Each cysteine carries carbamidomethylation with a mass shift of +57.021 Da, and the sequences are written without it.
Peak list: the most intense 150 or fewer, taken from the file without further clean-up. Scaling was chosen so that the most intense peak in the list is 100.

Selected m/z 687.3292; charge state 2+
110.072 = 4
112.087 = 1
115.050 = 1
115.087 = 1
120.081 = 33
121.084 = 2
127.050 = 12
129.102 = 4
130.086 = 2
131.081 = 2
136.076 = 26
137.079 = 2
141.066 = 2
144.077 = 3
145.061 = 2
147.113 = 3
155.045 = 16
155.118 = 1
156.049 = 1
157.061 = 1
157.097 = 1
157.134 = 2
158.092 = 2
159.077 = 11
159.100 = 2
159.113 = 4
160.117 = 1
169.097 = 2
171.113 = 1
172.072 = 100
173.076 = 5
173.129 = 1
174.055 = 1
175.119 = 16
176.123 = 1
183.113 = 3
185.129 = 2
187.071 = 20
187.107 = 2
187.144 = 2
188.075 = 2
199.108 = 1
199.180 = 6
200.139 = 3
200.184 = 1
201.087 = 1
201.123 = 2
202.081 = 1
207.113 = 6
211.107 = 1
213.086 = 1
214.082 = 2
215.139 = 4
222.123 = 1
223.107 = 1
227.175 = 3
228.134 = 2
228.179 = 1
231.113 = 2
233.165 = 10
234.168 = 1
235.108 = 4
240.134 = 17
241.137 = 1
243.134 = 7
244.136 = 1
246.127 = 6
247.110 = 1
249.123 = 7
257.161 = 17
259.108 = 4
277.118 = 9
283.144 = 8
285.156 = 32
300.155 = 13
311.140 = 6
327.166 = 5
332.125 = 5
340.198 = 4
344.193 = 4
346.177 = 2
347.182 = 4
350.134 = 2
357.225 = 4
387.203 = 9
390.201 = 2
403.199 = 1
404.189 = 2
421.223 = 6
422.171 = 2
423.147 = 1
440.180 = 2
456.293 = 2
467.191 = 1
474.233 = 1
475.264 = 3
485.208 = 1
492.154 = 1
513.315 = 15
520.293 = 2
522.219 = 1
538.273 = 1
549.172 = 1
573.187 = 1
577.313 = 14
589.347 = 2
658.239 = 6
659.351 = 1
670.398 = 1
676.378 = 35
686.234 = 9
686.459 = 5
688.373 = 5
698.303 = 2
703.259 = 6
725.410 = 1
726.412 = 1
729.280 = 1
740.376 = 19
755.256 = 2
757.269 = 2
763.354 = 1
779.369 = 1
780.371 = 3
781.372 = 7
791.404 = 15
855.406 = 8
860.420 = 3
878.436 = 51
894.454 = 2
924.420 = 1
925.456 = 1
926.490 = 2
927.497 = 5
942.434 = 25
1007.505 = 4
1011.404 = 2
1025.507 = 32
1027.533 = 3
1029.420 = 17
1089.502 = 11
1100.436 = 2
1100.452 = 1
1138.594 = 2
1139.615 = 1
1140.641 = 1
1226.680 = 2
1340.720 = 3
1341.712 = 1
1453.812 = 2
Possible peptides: {"GNLFSDYGVM(+15.99)VR": "near certain, 99%"}
Calculated mass: 1372.6445 Da | Precursor error: -0.5 ppm | Explained intensity: 60% | Backbone bonds with an ion: 9 of 11 | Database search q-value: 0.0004 | Organism: Spodoptera frugiperda | Measured neutral mass: 1372.644 Da | Residues the ladder does not order: G1-N2, M10-V11
Explained peaks: 175.119 [y1], 421.223 [y3], 520.293 [y4], 577.313 [y5], 740.376 [y6], 855.406 [y7], 942.434 [y8], 1089.502 [y9], 172.072 [b2], 285.156 [b3], 158.092 [y1-17], 357.225 [y3-64], 456.293 [y4-64], 513.315 [y5-64], 676.378 [y6-64], 791.404 [y7-64], 878.436 [y8-64], 924.420 [y8-18], 1025.507 [y9-64], 1138.594 [y10-64], 155.045 [b2-17], 144.077 [a2], 257.161 [a3], 129.102 [int GV-28], 157.097 [int GV], 200.139 [int NL-28], 207.113 [int FS-28], 228.134 [int NL], 235.108 [int FS], 247.110 [int VM(+15.99)], 332.125 [int FSD-18], 346.177 [int VM(+15.99)V], 350.134 [int FSD], 403.199 [int GVM(+15.99)V], 112.087 [R-17 immonium], 120.081 [F immonium], 136.076 [Y immonium], 121.084 [F immonium M+1], 137.079 [Y immonium M+1], 156.049 [b2-17 M+1], 173.076 [b2 M+1], 176.123 [y1 M+1]

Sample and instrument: Species listed for the study: Spodoptera frugiperda and Trichoplusia ni. The sample: strain: Sf21; material: cells; extract: tryptic peptides, high pH reversed-phase prefractionated; method: MaxQuant Andromeda peak list, HCD FTMS. Cleavage enzyme: trypsin. Note that fragments of known charge are reported as if singly charged.